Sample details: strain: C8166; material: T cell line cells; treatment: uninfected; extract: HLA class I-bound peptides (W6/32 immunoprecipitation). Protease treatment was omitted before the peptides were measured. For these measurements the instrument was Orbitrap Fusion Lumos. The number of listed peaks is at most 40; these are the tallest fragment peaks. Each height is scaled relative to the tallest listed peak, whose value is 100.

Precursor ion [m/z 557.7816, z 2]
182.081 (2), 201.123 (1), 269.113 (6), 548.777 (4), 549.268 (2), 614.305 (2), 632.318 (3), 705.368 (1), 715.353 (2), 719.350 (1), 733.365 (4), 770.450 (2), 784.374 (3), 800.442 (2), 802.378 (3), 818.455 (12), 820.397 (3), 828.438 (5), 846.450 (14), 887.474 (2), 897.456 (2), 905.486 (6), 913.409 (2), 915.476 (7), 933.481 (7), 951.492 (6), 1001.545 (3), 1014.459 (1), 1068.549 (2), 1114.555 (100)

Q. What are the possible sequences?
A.
  RSEKMTLSY | confident

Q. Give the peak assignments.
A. y1 = 182.081 | y2 = 269.113 | precursor-H2O++ = 548.777 | precursor-NH3++ = 549.268 | b5-H2O = 614.305 | b5 = 632.318 | a6 = 705.368 | b6-H2O = 715.353 | b6 = 733.365 | a7 = 818.455 | b7-H2O = 828.438 | b7 = 846.450 | a8 = 905.486 | b8-H2O = 915.476 | b8 = 933.481 | precursor = 1114.555